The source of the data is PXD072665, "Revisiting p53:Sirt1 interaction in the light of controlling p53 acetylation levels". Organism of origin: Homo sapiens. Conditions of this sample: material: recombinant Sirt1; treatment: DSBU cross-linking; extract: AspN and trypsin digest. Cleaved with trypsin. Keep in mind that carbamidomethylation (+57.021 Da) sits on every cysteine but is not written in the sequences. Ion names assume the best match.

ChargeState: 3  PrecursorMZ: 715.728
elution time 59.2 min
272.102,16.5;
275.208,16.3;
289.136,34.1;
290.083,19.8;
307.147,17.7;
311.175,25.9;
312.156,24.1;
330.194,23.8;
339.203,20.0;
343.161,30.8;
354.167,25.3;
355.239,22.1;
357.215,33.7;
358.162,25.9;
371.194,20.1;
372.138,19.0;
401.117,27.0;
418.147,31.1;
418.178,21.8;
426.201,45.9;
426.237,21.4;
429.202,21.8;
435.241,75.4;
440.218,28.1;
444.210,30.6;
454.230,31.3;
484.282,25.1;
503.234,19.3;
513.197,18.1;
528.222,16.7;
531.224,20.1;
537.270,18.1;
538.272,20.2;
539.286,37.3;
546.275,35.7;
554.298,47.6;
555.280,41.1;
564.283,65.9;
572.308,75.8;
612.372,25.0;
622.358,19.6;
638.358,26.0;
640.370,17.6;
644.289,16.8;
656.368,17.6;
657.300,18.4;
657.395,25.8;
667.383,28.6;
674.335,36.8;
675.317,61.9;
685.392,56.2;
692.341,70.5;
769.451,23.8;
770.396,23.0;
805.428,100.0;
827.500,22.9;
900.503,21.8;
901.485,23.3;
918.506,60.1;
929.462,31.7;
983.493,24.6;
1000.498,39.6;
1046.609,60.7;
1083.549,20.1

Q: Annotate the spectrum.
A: 275.208 y2 | 289.136 CK internal | 290.083 EC internal | 339.203 b3-H2O | 343.161 DIN internal | 355.239 LLQ internal | 357.215 b3 | 358.162 IED internal | 371.194 LQE internal | 418.178 ECK internal | 429.202 IEDA internal | 435.241 y3 | 444.210 DINT internal | 454.230 b4-NH3 | 484.282 LLQE internal | 531.224 LQEC internal | 546.275 y4-H2O | 554.298 b5-H2O | 555.280 b5-NH3 | 564.283 y4 | 572.308 b5 | 657.395 a6 | 667.383 b6-H2O | 674.335 y5-H2O | 675.317 y5-NH3 | 685.392 b6 | 692.341 y5 | 805.428 y6 | 900.503 y7-H2O | 901.485 y7-NH3 | 918.506 y7 | 929.462 b8 | 1000.498 b9 | 1046.609 y8

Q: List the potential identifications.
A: KDINTIEDAVKLLQECKK, almost certain